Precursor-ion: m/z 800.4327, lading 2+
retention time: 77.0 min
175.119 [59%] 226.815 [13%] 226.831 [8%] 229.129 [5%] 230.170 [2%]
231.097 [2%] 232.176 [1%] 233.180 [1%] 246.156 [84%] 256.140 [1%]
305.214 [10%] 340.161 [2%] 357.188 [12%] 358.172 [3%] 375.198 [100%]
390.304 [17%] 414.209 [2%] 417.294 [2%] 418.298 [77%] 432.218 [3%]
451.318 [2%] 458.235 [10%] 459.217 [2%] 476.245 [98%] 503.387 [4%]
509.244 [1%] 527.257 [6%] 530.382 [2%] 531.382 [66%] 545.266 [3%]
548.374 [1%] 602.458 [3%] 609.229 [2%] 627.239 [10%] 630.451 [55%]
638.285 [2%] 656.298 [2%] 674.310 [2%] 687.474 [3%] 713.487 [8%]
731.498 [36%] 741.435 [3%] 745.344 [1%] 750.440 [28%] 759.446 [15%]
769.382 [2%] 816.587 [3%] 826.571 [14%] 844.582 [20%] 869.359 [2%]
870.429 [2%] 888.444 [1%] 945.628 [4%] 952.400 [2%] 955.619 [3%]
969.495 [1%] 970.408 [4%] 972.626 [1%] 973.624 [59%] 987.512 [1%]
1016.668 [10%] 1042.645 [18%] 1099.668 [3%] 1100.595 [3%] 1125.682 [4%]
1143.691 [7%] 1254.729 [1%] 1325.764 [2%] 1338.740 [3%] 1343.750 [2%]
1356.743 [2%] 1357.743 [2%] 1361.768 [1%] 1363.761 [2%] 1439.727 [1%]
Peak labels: 175.12 -> y(1)+, 246.16 -> y(2)+, 375.20 -> y(3)+, 476.25 -> y(4)+, 627.24 -> y(5)+, 869.36 -> y(7)+, 970.41 -> y(8)+, 418.30 -> b(1)+, 531.38 -> b(2)+, 630.45 -> b(3)+, 731.50 -> b(4)+, 844.58 -> b(5)+, 973.62 -> b(6)+, 229.13 -> y(2)-NH3+, 357.19 -> y(3)-H2O+, 358.17 -> y(3)-NH3+, 458.24 -> y(4)-H2O+, 459.22 -> y(4)-NH3+, 609.23 -> y(5)-H2O+, 952.40 -> y(8)-H2O+, 713.49 -> b(4)-H2O+, 826.57 -> b(5)-H2O+, 955.62 -> b(6)-H2O+, 390.30 -> a(1)+, 503.39 -> a(2)+, 602.46 -> a(3)+, 816.59 -> a(5)+, 945.63 -> a(6)+, 231.10 -> internal-TE, 305.21 -> whole tag
Peptide: [TMTpro]-IIVTLEC[Trioxidation]TEAR (confidence 90%)
Modifications: a TMTpro tag on the N-terminus and trioxidation on C7; Mass error: -0.1 ppm; Matched intensity: 81%; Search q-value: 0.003; Protein: Large ribosomal subunit protein bL33 (rpmG, A0A1Z3N7D4); Residues: 8-18; Protein's organism: Bdellovibrio bacteriovorus; Order taken from the database: none

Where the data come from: The digestion used trypsin. The instrument in this experiment was Orbitrap Fusion Lumos.